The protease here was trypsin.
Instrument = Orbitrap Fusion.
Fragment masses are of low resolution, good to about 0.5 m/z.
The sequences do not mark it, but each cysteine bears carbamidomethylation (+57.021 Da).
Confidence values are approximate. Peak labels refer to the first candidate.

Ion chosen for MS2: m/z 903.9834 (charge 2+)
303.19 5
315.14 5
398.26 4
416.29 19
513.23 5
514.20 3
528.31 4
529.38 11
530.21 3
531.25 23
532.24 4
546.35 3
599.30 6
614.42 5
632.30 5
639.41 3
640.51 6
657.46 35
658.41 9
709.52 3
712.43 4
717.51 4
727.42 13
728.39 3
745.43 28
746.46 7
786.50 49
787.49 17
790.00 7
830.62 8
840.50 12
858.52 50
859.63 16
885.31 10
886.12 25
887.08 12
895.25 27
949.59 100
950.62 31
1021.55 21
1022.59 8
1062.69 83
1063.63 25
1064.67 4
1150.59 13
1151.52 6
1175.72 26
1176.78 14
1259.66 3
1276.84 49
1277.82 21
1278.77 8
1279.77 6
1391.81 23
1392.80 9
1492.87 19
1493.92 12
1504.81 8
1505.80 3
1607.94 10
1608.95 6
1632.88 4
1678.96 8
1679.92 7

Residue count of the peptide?
The peptide is 15 residues long.

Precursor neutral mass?
1805.952 Da, which is the difference m/z − 1.00728 multiplied by 2.

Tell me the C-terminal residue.
R = arginine.

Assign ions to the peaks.
303.19 -> y2 | 529.38 -> y4 | 657.46 -> y5 | 786.50 -> y6 | 949.59 -> y7 | 1062.69 -> y8 | 1175.72 -> y9 | 1276.84 -> y10 | 1391.81 -> y11 | 1492.87 -> y12 | 1607.94 -> y13 | 1678.96 -> y14 | 315.14 -> b3 | 531.25 -> b5 | 632.30 -> b6 | 745.43 -> b7 | 858.52 -> b8 | 1021.55 -> b9 | 1150.59 -> b10 | 1504.81 -> b13 | 1632.88 -> b14 | 639.41 -> y5-H2O | 640.51 -> y5-NH3 | 1259.66 -> y10-NH3 | 513.23 -> b5-H2O | 614.42 -> b6-H2O | 727.42 -> b7-H2O | 840.50 -> b8-H2O | 717.51 -> a7 | 416.29 -> b4 or y3 | 895.25 -> parent-H2O^2 | 530.21 -> y4 iso1 | 532.24 -> b5 iso1 | 658.41 -> y5 iso1 | 746.46 -> b7 iso1 | 787.49 -> y6 iso1 | 859.63 -> b8 iso1 | 950.62 -> y7 iso1 | 1022.59 -> b9 iso1 | 1063.63 -> y8 iso1 | 1151.52 -> b10 iso1 | 1176.78 -> y9 iso1 | 1277.82 -> y10 iso1 | 1392.80 -> y11 iso1 | 1493.92 -> y12 iso1 | 1505.80 -> b13 iso1 | 1608.95 -> y13 iso1 | 1679.92 -> y14 iso1

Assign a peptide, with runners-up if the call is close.
KADTDTLLYEQIIQR
Reliability: 99%